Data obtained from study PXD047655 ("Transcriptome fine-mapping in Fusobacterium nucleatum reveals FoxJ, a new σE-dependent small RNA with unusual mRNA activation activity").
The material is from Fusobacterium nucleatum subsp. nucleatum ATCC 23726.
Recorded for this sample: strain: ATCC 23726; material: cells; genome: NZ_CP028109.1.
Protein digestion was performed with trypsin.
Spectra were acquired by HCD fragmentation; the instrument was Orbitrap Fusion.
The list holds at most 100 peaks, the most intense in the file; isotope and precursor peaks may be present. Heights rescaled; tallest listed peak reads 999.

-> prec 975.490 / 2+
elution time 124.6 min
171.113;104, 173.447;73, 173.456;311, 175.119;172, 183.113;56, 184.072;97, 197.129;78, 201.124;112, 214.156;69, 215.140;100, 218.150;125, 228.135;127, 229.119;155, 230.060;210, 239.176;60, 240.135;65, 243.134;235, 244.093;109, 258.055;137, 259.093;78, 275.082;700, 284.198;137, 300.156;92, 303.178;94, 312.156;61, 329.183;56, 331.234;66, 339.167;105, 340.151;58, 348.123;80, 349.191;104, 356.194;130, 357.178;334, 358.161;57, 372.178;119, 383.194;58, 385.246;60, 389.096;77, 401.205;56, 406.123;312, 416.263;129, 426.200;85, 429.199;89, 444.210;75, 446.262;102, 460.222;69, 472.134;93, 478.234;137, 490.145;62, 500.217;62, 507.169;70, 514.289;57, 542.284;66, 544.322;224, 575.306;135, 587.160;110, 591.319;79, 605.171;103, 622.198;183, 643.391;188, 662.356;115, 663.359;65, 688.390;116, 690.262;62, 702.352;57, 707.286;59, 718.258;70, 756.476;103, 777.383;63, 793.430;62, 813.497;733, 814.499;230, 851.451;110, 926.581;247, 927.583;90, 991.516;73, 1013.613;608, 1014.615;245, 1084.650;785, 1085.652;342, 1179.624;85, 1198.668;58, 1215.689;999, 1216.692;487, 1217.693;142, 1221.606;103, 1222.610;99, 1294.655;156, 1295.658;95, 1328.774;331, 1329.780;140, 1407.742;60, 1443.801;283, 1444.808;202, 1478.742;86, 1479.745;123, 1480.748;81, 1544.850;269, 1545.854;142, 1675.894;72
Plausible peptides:
1. C(cam)NMTDIMASIGLVQLQR	90%
Calculated mass: 1948.9533 Da; Share of listed intensity explained: 63%; Cleavages seen: 15 of 16; Source protein: DegT/DnrJ/EryC1/StrS aminotransferase family protein (HMPREF0397_1958, D5RFH3); Taxon: Fusobacterium nucleatum; Observed mass: 1948.965 Da; Residues whose order the peaks leave open: C1-N2
Annotated peaks: y11 1215.689; y10 1084.650; y7 813.497; b2 275.082; y9 1013.613; y11 iso1 1216.692; y10 iso1 1085.652; y12 1328.774; b3 406.123; y13 1443.801; y14 1544.850; y8 926.581; y9 iso1 1014.615; y7 iso1 814.499; y4 544.322; y13 iso1 1444.808; y5 643.391; b5 622.198; y1 175.119; int(DI) 229.119; y11 iso2 1217.693; y14 iso1 1545.854; y12 iso1 1329.780; b2-17 258.055; int(IGL) 284.198; y3 416.263; int(VQ) 228.135; int(SI) 201.124; int(IG) 171.113; y6 756.476; b5-17 605.171; y2 303.178; y8 iso1 927.583; int(MTD) 348.123; b3-17 389.096; y15 1675.894; b4 507.169; b6-17 718.258; b4-17 490.145; y11-17 1198.668; int(ASIG) 329.183; int(SI-18) 183.113